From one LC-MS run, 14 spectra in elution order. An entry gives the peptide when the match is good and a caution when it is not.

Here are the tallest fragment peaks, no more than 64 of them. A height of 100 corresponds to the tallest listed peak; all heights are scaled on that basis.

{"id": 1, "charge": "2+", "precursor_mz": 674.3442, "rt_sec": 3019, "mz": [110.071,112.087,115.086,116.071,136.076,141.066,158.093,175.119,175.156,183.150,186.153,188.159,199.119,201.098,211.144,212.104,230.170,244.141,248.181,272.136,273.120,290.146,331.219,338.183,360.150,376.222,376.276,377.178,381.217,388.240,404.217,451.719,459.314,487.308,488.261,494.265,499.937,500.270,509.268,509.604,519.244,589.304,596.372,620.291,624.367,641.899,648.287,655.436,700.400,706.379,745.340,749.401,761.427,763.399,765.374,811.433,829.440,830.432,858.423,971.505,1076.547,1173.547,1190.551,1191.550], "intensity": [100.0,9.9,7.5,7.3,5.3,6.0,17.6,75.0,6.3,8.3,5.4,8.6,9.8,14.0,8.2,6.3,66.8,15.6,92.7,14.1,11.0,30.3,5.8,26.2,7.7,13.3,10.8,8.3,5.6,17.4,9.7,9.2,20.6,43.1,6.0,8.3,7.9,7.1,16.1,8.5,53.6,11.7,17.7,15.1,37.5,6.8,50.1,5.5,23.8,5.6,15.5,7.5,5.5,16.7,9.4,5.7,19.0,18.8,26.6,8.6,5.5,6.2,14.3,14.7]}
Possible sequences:
1. [+229.1629]-C[+71.0371]DEPILSN[+0.9840]R (90%)
Source protein: Phosphatidylethanolamine-binding protein 1 (PEBP1, P30086)
Matched peaks: 175.119 y1; 230.170 whole tag; 519.244 b2; 648.287 b3; 290.146 y2; 858.423 b5; 700.400 y6; 829.440 y7; 830.432 a5; 158.093 y1-NH3; 745.340 b4; 620.291 a3; 272.136 y2-H2O; 376.222 a1; 273.120 y2-NH3; 112.087 R-NH3 immonium; 404.217 b1; 971.505 b6; 377.178 y3; 360.150 y3-NH3; 811.433 y7-H2O

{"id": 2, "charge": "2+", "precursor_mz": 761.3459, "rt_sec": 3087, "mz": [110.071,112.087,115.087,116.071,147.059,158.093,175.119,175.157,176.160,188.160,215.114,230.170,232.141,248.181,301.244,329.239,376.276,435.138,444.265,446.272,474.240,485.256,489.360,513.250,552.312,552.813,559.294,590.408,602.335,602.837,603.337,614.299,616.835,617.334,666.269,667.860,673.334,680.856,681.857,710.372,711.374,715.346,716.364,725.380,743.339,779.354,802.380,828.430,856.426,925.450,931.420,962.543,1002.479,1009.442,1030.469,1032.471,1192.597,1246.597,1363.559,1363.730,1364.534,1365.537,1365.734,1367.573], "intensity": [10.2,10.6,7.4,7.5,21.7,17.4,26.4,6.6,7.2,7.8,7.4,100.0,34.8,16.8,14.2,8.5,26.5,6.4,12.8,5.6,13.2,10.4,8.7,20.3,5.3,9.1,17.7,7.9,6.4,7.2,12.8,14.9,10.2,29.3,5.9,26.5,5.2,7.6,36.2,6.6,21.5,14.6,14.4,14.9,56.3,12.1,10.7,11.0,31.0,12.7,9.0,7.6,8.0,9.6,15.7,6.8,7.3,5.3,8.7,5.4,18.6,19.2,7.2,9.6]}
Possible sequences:
1. [+229.1629]-N[-17.0265]GETELC[+71.0371]MEGR (40%)
2. another sequence or form (60%)
Matched peaks: 230.170 whole tag; 743.339 b5; 232.141 y2; 856.426 b6; 175.119 y1; 513.250 b3; 158.093 y1-NH3; 1030.469 b7; 614.299 b4; 715.346 a5; 779.354 y6; 828.430 a6; 112.087 R-NH3 immonium; 485.256 a3; 1009.442 y8; 1002.479 a7; 215.114 y2-NH3; 435.138 C[+71.0371]ME internal; 666.269 y5

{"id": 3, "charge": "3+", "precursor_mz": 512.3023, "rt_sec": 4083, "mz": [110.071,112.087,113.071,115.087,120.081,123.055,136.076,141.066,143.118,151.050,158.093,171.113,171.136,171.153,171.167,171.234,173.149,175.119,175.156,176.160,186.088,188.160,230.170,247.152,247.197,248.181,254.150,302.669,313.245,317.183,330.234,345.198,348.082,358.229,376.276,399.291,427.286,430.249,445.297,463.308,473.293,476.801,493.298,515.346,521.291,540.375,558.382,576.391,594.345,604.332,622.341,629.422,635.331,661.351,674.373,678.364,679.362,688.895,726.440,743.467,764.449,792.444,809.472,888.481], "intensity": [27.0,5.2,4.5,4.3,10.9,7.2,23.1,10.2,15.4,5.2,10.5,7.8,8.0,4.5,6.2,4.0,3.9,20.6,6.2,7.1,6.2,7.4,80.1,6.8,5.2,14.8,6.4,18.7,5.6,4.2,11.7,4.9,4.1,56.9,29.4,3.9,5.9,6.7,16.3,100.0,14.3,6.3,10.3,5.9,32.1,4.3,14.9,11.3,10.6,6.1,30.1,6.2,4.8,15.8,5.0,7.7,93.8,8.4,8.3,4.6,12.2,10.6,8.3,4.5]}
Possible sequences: unknown

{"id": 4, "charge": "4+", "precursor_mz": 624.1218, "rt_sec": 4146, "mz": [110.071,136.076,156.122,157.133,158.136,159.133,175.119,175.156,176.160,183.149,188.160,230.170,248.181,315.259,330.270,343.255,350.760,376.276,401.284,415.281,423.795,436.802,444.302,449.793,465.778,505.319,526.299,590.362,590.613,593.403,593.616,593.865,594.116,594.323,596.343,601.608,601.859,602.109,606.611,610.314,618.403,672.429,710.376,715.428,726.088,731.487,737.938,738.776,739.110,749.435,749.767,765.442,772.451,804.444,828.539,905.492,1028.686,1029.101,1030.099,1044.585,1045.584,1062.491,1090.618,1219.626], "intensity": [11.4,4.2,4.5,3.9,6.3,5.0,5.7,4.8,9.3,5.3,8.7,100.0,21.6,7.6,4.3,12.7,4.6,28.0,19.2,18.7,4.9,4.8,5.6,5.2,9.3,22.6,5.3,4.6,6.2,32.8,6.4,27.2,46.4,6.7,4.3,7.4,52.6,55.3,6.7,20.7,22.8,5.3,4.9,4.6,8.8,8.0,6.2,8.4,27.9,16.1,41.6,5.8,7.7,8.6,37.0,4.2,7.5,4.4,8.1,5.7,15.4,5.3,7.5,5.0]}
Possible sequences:
1. [+229.1629]-LK[+229.1629]EC[+71.0371]C[+71.0371]EK[+229.1629]PLLEK[+229.1629] picked at isotope +2 (90%)
Source protein: Albumin (ALB, P02768)
Matched peaks: 230.170 whole tag; 828.539 y5; 593.403 y6++; 376.276 y1; 618.403 y3; 505.319 y2; 415.281 b3++; 343.255 b1; 731.487 y4; 315.259 a1; 350.760 b2++

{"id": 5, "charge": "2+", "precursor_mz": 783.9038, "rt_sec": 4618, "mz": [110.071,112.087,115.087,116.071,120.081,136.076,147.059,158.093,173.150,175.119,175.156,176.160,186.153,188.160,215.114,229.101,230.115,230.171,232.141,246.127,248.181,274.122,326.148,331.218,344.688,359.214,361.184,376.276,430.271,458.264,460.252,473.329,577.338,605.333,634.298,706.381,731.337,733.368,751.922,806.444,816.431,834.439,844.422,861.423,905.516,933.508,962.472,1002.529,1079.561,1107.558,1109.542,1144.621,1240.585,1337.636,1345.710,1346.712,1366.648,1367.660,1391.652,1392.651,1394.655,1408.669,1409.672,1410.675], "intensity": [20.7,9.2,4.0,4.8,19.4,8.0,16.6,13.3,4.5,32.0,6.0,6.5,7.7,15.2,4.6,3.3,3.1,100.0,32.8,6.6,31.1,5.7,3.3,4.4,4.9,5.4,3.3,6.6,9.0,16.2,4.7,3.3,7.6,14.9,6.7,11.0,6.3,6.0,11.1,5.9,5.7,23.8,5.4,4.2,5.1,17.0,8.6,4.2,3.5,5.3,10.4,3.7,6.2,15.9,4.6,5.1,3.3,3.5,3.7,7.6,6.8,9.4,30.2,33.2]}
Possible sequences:
1. [+229.1629]-PMFTQVC[+71.0371]VEGR (90%)
Source protein: LIM domain-binding protein 1 (LDB1, Q86U70)
Matched peaks: 230.171 whole tag; 232.141 y2; 175.119 y1; 834.439 b5; 120.081 F immonium; 933.508 b6; 458.264 b2; 605.333 b3; 158.093 y1-NH3; 706.381 b4; 1109.542 y9; 112.087 R-NH3 immonium; 430.271 a2; 962.472 y8; 577.338 a3; 634.298 y5; 1240.585 y10; 733.368 y6; 806.444 a5; 816.431 b5-H2O; 1107.558 b7; 905.516 a6; 460.252 y4; 215.114 y2-NH3; 861.423 y7; 1079.561 a7; 361.184 y3

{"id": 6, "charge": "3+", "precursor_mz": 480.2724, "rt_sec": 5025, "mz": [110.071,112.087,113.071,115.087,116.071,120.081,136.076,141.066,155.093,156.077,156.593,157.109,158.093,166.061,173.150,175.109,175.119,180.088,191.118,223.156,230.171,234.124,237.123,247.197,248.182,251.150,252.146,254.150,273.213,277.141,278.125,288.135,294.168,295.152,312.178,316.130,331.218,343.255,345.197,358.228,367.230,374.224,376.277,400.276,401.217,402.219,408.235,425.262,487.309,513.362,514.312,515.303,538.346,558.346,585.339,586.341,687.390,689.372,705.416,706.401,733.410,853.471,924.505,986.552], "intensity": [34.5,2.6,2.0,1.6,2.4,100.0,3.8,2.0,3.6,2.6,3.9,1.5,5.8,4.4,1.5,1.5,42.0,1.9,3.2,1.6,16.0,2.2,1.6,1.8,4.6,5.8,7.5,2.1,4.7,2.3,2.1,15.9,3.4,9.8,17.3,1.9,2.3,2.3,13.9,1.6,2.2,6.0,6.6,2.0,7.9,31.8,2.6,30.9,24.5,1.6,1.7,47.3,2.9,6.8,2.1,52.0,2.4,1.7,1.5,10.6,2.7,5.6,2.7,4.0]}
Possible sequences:
1. (+229.16)-DGLAFN(-17.03)ALIHR (75%)
2. another sequence or form (25%)
Matched peaks: 120.081 F immonium; 586.341 b4; 515.303 b3; 175.119 y1; 110.071 H immonium; 402.219 b2; 425.262 y3; 487.309 a3; 312.178 y2; 230.171 whole tag; 345.197 b1; 706.401 y6; 295.152 y2-NH3; 558.346 a4; 374.224 a2; 158.093 y1-NH3; 251.150 IH internal; 853.471 y7; 156.593 y2++; 294.168 y2-H2O; 538.346 y4; 924.505 y8; 733.410 b5; 408.235 y3-NH3; 112.087 R-NH3 immonium; 316.130 AFN(-17.03) internal; 689.372 y6-NH3; 223.156 IH-CO internal; 705.416 a5; 157.109 y1-H2O

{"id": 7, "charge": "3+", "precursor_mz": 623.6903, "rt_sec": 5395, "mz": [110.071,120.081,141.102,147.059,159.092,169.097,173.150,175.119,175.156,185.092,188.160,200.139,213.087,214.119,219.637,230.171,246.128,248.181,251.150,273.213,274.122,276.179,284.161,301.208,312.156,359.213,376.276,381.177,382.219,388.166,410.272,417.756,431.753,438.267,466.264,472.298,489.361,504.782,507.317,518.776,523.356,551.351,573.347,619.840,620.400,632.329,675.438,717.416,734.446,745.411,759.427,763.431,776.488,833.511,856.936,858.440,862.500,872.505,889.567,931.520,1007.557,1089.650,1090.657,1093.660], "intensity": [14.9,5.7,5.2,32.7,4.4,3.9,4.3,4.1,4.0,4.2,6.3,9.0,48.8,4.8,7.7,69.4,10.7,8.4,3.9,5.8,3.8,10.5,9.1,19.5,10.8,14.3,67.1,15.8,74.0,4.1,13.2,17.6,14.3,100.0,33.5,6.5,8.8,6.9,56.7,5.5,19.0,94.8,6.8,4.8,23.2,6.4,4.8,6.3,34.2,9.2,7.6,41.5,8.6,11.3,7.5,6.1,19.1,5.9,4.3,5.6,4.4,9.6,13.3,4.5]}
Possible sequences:
1. [+229.1629]-AHLPDVC[+71.0371]VNLMK[+229.1629] (90%)
Source protein: DNA-dependent protein kinase catalytic subunit (PRKDC, P78527)
Matched peaks: 438.267 b2; 551.351 b3; 382.219 b5++; 230.171 whole tag; 376.276 y1; 507.317 y2; 213.087 PD internal; 763.431 b5; 734.446 y4; 620.400 y3; 301.208 b1; 862.500 b6; 523.356 a3; 110.071 H immonium; 359.213 y4-NH3++; 431.753 b6++; 410.272 a2; 833.511 y5; 312.156 PDV internal; 246.128 VC[+71.0371]-CO internal; 276.179 b3++; 219.637 b2++; 717.416 y4-NH3; 273.213 a1; 518.776 b7++; 214.119 VN internal; 1007.557 y6; 185.092 PD-CO internal; 388.166 C[+71.0371]VN internal; 251.150 HL internal; 274.122 VC[+71.0371] internal

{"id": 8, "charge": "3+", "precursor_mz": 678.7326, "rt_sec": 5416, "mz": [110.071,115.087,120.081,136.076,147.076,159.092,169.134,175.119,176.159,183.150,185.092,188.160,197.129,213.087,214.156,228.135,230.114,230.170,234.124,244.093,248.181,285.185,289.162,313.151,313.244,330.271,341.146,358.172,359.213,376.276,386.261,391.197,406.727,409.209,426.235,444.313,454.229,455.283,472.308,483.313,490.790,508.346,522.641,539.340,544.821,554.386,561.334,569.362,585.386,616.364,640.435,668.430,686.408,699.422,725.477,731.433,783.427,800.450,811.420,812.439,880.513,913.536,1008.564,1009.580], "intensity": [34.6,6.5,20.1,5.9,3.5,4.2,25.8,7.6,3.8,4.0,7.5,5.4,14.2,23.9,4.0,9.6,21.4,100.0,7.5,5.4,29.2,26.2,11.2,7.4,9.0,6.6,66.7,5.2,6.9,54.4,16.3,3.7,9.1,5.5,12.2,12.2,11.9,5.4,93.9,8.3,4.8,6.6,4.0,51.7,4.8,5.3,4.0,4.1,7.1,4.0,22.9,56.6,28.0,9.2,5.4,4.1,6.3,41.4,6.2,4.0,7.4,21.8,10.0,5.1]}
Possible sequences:
1. NK(+229.16)PVPDQIINFYK(+229.16) (99%)
Formula: C90[13C]8H154N20[15N]2O24
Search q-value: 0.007
Source protein: Dedicator of cytokinesis protein 2 (DOCK2, Q92608)
Matched peaks: 230.170 whole tag; 472.308 b2; 341.146 PDQ internal; 668.430 b4; 376.276 y1; 539.340 y2; 800.450 y4; 686.408 y3; 285.185 b3++; 169.134 PV-CO internal; 213.087 PD internal; 640.435 a4; 913.536 y5; 120.081 F immonium; 197.129 PV internal; 444.313 a2; 454.229 PDQI internal; 1008.564 b7; 228.135 IN internal; 185.092 PD-CO internal; 880.513 b6; 783.427 y4-NH3; 136.076 Y immonium; 409.209 PVPD internal; 455.283 b2-NH3; 244.093 DQ internal; 554.386 K(+229.16)PV internal; 569.362 b3; 561.334 b8++

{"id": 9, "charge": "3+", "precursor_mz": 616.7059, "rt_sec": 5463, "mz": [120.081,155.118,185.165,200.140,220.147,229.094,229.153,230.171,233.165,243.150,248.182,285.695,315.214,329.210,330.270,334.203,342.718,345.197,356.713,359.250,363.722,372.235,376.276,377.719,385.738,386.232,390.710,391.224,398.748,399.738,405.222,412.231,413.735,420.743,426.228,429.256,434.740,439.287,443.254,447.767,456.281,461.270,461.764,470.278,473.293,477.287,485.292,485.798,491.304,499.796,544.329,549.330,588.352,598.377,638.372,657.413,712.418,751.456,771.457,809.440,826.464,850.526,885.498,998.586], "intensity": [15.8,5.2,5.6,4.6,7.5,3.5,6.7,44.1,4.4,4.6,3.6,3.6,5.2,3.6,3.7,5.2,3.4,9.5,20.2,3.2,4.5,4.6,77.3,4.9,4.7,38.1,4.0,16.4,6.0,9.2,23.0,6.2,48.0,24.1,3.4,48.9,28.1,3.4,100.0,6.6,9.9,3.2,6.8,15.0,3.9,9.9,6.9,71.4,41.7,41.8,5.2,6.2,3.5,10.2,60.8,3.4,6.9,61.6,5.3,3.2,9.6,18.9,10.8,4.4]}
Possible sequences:
1. (+229.16)-RRMET(-18.01)IVFLDK(+229.16) (65%)
2. (+229.16)-RRME(-18.01)TIVFLDK(+229.16) (20%)
The peaks do not settle the modification site.
Source protein: Protein-L-isoaspartate O-methyltransferase domain-containing protein 2 (PCMTD2, Q9NV79)
Matched peaks (top candidate): 443.254 b5++; 376.276 y1; 751.456 y4; 230.171 whole tag; 499.796 b6++; 491.304 y2; 434.740 b5-NH3++; 850.526 y5; 120.081 F immonium; 885.498 b5; 549.330 b7++; 998.586 b6; 473.293 y2-H2O; 588.352 y8++; 359.250 y1-NH3

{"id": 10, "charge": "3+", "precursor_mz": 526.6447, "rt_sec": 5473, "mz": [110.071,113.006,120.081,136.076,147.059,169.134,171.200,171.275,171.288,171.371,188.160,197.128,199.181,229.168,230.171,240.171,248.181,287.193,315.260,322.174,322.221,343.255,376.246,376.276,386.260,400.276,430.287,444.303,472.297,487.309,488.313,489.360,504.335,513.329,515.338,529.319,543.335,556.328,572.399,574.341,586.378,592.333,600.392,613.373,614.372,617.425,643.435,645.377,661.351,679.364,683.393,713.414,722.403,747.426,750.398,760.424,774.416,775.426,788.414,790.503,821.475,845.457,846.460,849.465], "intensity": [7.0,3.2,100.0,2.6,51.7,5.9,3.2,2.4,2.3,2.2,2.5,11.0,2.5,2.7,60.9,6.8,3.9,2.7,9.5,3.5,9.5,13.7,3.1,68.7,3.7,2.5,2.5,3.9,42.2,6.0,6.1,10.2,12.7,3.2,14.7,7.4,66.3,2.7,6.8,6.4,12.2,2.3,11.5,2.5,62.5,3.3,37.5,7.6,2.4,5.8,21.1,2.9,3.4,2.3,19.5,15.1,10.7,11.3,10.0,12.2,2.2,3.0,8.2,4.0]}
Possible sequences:
1. [+229.1629]-IEAAC[+71.0371]FAT[-18.0106]IK[+229.1629] (40%)
2. another sequence or form (60%)
Matched peaks: 120.081 F immonium; 376.276 y1; 543.335 b3; 614.372 b4; 230.171 whole tag; 472.297 b2; 643.435 y4; 760.424 a5; 515.338 a3; 343.255 b1; 586.378 a4; 790.503 y5; 197.128 T[-18.0106]I internal; 489.360 y2; 788.414 b5; 315.260 a1; 322.221 y4++; 572.399 y3; 169.134 T[-18.0106]I-CO internal; 444.303 a2

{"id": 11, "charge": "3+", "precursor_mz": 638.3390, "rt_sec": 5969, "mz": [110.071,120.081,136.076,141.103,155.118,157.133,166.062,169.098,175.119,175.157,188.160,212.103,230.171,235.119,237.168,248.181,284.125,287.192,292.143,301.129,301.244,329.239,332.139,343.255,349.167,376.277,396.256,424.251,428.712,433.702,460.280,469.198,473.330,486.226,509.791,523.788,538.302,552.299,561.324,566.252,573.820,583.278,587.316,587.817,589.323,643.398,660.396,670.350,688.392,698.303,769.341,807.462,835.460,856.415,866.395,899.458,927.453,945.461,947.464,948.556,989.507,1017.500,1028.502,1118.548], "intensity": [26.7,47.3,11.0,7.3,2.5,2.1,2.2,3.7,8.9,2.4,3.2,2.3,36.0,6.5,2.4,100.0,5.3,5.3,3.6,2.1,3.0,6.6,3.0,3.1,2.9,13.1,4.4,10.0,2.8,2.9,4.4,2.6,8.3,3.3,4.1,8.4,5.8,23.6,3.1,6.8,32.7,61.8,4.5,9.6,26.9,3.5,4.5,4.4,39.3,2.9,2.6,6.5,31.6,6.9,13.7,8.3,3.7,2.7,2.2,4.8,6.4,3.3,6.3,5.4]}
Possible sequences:
1. [+229.1629]-VMEVFLVPADPHC[+71.0371]R (90%)
Source protein: Ubiquitin carboxyl-terminal hydrolase 4 (USP4, Q13107)
Matched peaks: 583.278 y4; 120.081 F immonium; 688.392 b4; 230.171 whole tag; 835.460 b5; 589.323 b3; 110.071 H immonium; 866.395 y7; 175.119 y1; 141.103 PA-CO internal; 566.252 y4-NH3; 329.239 b1; 807.462 a5; 235.119 PH internal; 284.125 PAD internal; 660.396 a4; 460.280 b2; 169.098 PA internal; 292.143 y4++; 486.226 y3; 561.324 a3; 301.244 a1; 332.139 y2-NH3; 349.167 y2; 698.303 y5; 433.702 y7++; 769.341 y6; 469.198 y3-NH3

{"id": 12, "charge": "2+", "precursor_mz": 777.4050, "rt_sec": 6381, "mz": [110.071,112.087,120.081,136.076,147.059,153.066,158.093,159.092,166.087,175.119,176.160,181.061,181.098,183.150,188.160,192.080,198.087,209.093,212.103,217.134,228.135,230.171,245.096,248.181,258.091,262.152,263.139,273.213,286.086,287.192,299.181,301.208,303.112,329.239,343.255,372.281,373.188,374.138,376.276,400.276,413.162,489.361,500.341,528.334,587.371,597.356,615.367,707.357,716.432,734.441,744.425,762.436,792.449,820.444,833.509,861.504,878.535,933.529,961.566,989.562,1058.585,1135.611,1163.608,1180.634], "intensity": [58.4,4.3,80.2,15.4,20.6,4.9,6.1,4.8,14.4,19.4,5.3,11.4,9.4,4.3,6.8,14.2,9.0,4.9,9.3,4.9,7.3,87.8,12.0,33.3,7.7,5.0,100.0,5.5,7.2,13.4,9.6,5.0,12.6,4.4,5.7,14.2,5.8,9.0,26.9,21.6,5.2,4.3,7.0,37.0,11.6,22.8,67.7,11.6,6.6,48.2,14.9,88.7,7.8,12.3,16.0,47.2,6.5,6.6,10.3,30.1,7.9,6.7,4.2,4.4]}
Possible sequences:
1. [+229.1629]-GLQSFVQC[+71.0371]QPF (90%)
Source protein: E3 ubiquitin-protein ligase HUWE1 (HUWE1, Q7Z6Z7)
Matched peaks: 263.139 y2; 762.436 b5; 230.171 whole tag; 120.081 F immonium; 615.367 b4; 734.441 a5; 861.504 b6; 528.334 b3; 989.562 b7; 597.356 b4-H2O; 400.276 b2; 833.509 a6; 744.425 b5-H2O; 166.087 y1; 372.281 a2; 287.192 b1; 303.112 QC[+71.0371] internal; 587.371 a4; 961.566 a7; 228.135 VQ internal; 500.341 a3; 1135.611 a8; 373.188 y3-H2O; 1163.608 b8

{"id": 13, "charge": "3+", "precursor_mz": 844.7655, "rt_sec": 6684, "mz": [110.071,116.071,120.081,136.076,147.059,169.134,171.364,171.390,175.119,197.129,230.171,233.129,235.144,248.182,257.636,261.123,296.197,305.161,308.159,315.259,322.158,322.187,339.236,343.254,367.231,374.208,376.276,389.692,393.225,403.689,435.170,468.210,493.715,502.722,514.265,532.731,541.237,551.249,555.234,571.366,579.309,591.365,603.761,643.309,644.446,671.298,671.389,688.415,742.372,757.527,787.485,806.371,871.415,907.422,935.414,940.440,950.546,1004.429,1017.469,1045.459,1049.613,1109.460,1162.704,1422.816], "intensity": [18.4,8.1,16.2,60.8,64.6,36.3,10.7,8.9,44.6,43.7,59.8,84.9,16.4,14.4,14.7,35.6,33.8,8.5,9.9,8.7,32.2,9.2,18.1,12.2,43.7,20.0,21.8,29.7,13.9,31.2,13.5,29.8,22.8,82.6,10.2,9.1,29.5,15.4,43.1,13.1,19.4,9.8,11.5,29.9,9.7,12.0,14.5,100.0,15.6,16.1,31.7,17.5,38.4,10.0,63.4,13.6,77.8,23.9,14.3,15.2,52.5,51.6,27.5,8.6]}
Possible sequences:
1. [+229.1629]-HM[+15.9949]EYEC[+71.0371]PYLVYVPVVAFR picked at isotope +1 (90%)
Source protein: Sphingosine kinase 1 (SPHK1, Q9NYA1)
Matched peaks: 688.415 y6; 233.129 PY-CO internal; 950.546 y8; 935.414 b5; 136.076 Y immonium; 230.171 whole tag; 1049.613 y9; 1109.460 b6; 175.119 y1; 367.231 b1; 197.129 VP internal; 555.234 b6++; 871.415 b5-CH4SO; 169.134 VP-CO internal; 261.123 PY internal; 296.197 VPV internal; 322.158 b3++; 787.485 y7; 403.689 b4++; 643.309 b3; 468.210 b5++; 1162.704 y10; 374.208 PYL internal; 579.309 b3-CH4SO; 110.071 H immonium; 339.236 a1; 806.371 b4; 120.081 F immonium; 742.372 b4-CH4SO; 1045.459 b6-CH4SO; 257.636 b2++; 671.389 y6-NH3; 393.225 y3; 435.170 C[+71.0371]PY internal; 603.761 b7++; 514.265 b2; 907.422 a5; 591.365 y5; 322.187 y2; 1422.816 y12; 305.161 y2-NH3

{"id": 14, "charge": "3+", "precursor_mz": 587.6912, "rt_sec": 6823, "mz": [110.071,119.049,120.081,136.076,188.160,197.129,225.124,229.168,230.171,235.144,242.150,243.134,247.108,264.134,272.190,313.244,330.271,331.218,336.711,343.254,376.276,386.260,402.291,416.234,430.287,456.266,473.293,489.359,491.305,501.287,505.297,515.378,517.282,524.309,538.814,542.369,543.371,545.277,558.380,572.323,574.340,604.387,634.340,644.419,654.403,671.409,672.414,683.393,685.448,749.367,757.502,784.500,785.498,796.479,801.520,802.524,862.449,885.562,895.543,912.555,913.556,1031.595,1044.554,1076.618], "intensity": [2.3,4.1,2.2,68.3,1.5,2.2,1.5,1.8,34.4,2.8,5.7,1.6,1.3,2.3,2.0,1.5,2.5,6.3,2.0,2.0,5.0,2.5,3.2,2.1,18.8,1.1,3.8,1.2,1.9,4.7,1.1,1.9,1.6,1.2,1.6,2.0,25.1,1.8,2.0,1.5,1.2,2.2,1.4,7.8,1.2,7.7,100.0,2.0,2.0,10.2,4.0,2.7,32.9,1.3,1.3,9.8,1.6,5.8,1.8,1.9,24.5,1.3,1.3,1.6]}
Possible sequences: no reliable match

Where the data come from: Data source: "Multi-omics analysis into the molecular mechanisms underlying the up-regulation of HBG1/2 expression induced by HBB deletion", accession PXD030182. The biological source of the sample is Homo sapiens. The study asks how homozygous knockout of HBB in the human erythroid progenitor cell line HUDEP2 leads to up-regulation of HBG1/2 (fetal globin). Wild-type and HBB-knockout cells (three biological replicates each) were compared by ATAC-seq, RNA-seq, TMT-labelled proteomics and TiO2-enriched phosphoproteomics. FASP trypsin digestion, 6-plex TMT labelling, HPLC peptide fractionation, TiO2 phosphopeptide enrichment; nano-LC (EASY-nLC 1000) C18 gradient with formic acid/acetonitrile, Orbitrap Exploris 480, DDA top-15 HCD. Sample details: strain: HUDEP2; material: cells; mixed conditions: wild type and HBB knockout. The proteins had been digested by trypsin. Fragmentation was done with HCD.